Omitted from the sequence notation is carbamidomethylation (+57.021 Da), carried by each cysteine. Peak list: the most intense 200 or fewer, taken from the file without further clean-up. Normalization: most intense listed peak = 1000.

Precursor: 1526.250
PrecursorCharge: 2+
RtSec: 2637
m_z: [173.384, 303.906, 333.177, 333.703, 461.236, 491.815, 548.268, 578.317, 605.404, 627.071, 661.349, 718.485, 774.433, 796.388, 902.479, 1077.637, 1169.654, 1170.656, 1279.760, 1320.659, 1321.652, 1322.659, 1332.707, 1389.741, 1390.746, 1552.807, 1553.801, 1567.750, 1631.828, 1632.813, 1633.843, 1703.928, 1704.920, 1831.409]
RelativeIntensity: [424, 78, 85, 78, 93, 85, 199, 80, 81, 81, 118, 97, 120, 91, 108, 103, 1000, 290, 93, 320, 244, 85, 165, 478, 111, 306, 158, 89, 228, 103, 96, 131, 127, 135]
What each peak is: 333.177 = y3+, 548.268 = y6+, 661.349 = y7+, 774.433 = y8+, 902.479 = y9+, 1169.654 = y12+, 1332.707 = y13+, 1389.741 = y14+, 1552.807 = y15+, 578.317 = b5+, 461.236 = b4-H2O+, 1170.656 = y12+ M+1, 1390.746 = y14+ M+1, 1553.801 = y15+ M+1
Interpretation: TYTLVNTGSTSCTLYGYPGLQLLGASGQ[Deamidated]K
Assignment confidence: good, 85%
Close rivals: none in contention
Modified residues: deamidation on Q28 | Elemental formula: C134H211N33O46S | Calculated mass: 3050.4907 Da | Taxon: Ferrimicrobium acidiphilum | Neutral mass: 3050.485 Da | Residues the ladder does not order: T1-V5, N6-L14, P18-L20, G24-S26, G27-K29

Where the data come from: Source species: Ferrimicrobium acidiphilum DSM 19497. The study asks which respiratory proteins let the acidophilic actinobacterium Ferrimicrobium acidiphilum oxidise extracellular ferrous iron, combining in situ absorbance kinetics on intact cells with genomic and proteomic analysis. For the proteome, a single cell pellet was digested and fractionated offline into 12 fractions, each analysed by LC-MS/MS. Cleaved with trypsin. Fragmentation by HCD; spectra measured on Orbitrap Fusion.